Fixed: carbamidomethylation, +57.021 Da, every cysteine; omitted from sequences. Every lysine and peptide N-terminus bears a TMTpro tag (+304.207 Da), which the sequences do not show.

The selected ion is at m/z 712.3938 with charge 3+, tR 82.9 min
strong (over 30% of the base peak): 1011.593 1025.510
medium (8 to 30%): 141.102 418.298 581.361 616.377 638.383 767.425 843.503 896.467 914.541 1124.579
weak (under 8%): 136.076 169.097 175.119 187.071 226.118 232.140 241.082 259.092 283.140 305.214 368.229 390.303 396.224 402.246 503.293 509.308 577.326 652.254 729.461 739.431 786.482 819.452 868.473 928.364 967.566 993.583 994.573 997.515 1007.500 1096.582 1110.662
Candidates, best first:
- LYGEEEVPAGGIITGIGR (0.99)
Modifications: only the fixed ones | Molecular formula: C89[13C]7H156N22[15N]2O30 | Mass error: +0.0 ppm | Matched intensity: 97% | Backbone bonds with an ion: 16 of 17 | Species: Rattus norvegicus | Order not fixed by the main ion series: G15-I16
Assigned peaks: 136.076 -> immonium Y, 141.102 -> int(PA-CO), 169.097 -> int(PA), 175.119 -> y1, 187.071 -> int(GE), 226.118 -> int(PAG), 232.140 -> y2, 241.082 -> int(EE-H2O), 259.092 -> int(EE), 283.140 -> int(PAGG), 305.214 -> whole tag, 390.303 -> a1, 396.224 -> int(PAGGI), 402.246 -> y4, 418.298 -> b1, 503.293 -> y5, 509.308 -> int(PAGGII), 581.361 -> b2, 616.377 -> y6, 638.383 -> b3, 729.461 -> y7, 739.431 -> a4, 767.425 -> b4, 786.482 -> y8, 843.503 -> y9, 868.473 -> a5, 896.467 -> b5, 914.541 -> y10, 993.583 -> y11-H2O, 994.573 -> y11-NH3, 997.515 -> a6, 1007.500 -> b6-H2O, 1011.593 -> y11, 1025.510 -> b6, 1096.582 -> a7, 1110.662 -> y12, 1124.579 -> b7

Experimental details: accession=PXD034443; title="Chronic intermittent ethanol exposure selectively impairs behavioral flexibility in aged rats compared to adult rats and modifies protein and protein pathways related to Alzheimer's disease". Species sampled: Rattus norvegicus. Proteolysis was carried out with trypsin. MS/MS acquired on Q Exactive HF.